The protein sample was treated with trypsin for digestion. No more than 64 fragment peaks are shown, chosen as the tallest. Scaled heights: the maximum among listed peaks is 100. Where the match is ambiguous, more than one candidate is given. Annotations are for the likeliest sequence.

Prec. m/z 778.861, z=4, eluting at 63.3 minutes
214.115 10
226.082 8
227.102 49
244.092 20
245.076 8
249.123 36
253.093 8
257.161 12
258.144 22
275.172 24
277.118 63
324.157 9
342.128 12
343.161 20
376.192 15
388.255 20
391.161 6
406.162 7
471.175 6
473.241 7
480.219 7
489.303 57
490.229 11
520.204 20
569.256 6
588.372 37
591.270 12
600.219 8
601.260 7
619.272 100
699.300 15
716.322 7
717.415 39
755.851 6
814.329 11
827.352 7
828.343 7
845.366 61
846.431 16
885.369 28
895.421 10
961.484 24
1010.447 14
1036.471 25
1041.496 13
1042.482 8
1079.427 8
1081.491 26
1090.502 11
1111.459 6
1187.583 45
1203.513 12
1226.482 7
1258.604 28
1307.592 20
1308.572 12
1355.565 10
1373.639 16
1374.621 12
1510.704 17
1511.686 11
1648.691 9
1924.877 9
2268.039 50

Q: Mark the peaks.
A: 619.272 b5 | 277.118 b2 | 845.366 b7 | 489.303 y4 | 2268.039 y20 | 227.102 EP internal | 1187.583 y10 | 717.415 y6 | 588.372 y5 | 249.123 a2 | 1258.604 y11 | 1036.471 y18²⁺ | 275.172 y2 | 961.484 y8 | 258.144 y2-NH3 | 343.161 EVN internal | 244.092 NE internal | 388.255 y3 | 1510.704 y13 | 1373.639 y12 | 376.192 b3 | 699.300 b6-NH3 | 1041.496 b9 | 257.161 y2-H2O | 342.128 PED internal | 490.229 b4 | 1924.877 y17 | 324.157 PEP internal | 253.093 HD internal | 245.076 ED internal | 600.219 PEDEE internal | 226.082 NE-H2O internal | 828.343 b7-NH3 | 827.352 b7-H2O | 601.260 b5-H2O | 406.162 FEE internal | 716.322 b6 | 473.241 EPVF internal | 471.175 PEDE internal | 755.851 y13²⁺

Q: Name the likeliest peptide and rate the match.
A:
#1 FEVNEPEPVFEEGVHDAPEDEEVTLQK (secure)

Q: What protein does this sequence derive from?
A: Hyaluronan/mRNA-binding protein domain-containing protein (SMACR_05573, A0A8S8ZAA4), residues 92 to 118.

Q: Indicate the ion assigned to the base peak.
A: m/z: 619.272 | Ion: b5 | Description: the first 5 residues (FEVNE), charge 1+

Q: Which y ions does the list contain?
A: y2, y3, y4, y5, y6, y8, y10, y11, y12, y13, y17, y18 and y20.